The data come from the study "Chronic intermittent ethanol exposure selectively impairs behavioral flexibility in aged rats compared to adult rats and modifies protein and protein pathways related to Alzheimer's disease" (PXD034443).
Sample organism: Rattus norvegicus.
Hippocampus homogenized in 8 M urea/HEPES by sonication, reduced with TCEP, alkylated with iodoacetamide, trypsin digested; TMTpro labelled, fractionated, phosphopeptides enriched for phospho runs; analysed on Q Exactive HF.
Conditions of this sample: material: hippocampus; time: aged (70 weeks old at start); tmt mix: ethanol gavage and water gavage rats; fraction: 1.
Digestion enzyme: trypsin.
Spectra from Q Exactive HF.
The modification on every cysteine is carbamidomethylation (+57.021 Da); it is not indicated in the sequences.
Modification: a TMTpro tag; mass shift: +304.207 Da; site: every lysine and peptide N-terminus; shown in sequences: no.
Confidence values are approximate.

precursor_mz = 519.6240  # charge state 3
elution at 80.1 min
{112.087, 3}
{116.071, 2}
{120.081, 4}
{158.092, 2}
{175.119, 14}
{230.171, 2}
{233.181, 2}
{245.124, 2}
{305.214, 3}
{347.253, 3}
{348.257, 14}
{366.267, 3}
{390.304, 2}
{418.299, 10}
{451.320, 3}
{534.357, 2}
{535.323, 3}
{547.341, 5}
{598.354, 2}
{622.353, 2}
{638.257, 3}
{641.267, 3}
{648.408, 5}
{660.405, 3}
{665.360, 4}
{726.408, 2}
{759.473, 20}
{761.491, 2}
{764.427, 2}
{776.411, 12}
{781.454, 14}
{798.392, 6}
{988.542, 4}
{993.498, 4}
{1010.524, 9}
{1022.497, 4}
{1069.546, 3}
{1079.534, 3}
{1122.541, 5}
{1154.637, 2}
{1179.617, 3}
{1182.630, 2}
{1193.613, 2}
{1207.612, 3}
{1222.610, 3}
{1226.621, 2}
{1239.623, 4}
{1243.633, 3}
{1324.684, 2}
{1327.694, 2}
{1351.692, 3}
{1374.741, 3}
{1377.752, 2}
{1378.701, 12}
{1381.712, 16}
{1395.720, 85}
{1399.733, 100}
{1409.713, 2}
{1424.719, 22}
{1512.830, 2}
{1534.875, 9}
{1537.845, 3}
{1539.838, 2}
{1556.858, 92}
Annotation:
* 175.119 = y1
* 660.405 = y6
* 759.473 = y7
* 1010.524 = y9
* 418.299 = b1
* 547.341 = b2
* 798.392 = b4
* 1069.546 = b7
* 1182.630 = b8
* 158.092 = y1-17
* 245.124 = y2-17
* 993.498 = y9-17
* 1122.541 = y10-17
* 390.304 = a1
* 1154.637 = a8
* 1556.858 = parent
* 112.087 = immonium R-17
* 305.214 = cleaved tag
First choice: IENDVATILSR, carrying a sodium ion in place of a proton (+21.982 Da) at an undetermined site (fairly confident)
From protein: Actin-binding protein WASF1 (Wasf1, Q5BJU7)